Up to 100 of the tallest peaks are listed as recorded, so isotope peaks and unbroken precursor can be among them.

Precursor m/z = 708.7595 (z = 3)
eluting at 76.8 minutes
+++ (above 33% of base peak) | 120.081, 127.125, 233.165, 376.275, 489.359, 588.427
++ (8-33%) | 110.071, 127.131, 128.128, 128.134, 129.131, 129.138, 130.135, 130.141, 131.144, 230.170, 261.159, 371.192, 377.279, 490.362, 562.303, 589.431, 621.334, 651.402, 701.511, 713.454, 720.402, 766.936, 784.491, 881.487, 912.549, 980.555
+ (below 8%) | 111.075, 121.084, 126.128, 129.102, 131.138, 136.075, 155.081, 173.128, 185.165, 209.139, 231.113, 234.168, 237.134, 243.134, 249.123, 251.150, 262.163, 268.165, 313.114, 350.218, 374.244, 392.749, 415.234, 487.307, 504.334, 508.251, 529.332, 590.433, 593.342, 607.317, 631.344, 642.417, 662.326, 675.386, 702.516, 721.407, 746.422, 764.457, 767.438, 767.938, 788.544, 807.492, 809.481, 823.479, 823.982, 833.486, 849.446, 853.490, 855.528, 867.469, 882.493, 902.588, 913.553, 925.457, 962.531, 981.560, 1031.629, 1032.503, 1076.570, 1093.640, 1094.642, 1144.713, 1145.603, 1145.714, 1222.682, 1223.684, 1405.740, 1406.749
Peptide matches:
#1 LFLEQIHVLENSLVLK(tmt)	0.99
Modified residues: a TMT 6/10/11-plex tag on K16 | Share of listed intensity explained: 77% | Cleavages seen: 12 of 15 | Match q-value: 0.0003 | Observed mass: 2123.257 Da | Order not fixed by the main ion series: L1-F2, E4-Q5, I6-H7
Peak annotations: [(110.071, "Imm-H"), (111.075, "Imm-H 13C"), (120.081, "Imm-F"), (121.084, "Imm-F 13C"), (126.128, "reporter ion"), (127.125, "reporter ion"), (127.131, "reporter ion"), (128.128, "reporter ion"), (128.134, "reporter ion"), (129.131, "reporter ion"), (129.138, "reporter ion"), (130.135, "reporter ion"), (130.141, "reporter ion"), (131.138, "reporter ion"), (131.144, "reporter ion"), (209.139, "HV-28 internal"), (230.170, "intact tag"), (233.165, "a2"), (234.168, "a2 13C"), (237.134, "HV internal"), (243.134, "LE internal"), (251.150, "IH internal"), (261.159, "b2"), (262.163, "b2 13C"), (350.218, "IHV internal"), (371.192, "LEQ internal"), (374.244, "b3"), (376.275, "y1"), (377.279, "y1 13C"), (489.359, "y2"), (490.362, "y2 13C"), (508.251, "EQIH internal"), (588.427, "y3"), (589.431, "y3 13C"), (590.433, "y3 13C2"), (631.344, "b5"), (701.511, "y4"), (702.516, "y4 13C"), (788.544, "y5"), (853.490, "a7"), (881.487, "b7"), (882.493, "b7 13C"), (902.588, "y6"), (980.555, "b8"), (981.560, "b8 13C"), (1031.629, "y7"), (1093.640, "b9"), (1094.642, "b9 13C"), (1144.713, "y8"), (1145.714, "y8 13C"), (1222.682, "b10"), (1223.684, "b10 13C"), (1405.740, "b12-18"), (1406.749, "b12-18 13C")]

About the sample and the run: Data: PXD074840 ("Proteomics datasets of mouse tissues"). Source organism: Mus musculus. Experimental condition: strain: C57BL/6N; sex: male and female mixed in TMT set. Digestion enzyme: trypsin. Instrument: Orbitrap Exploris 240 (fragmentation by HCD).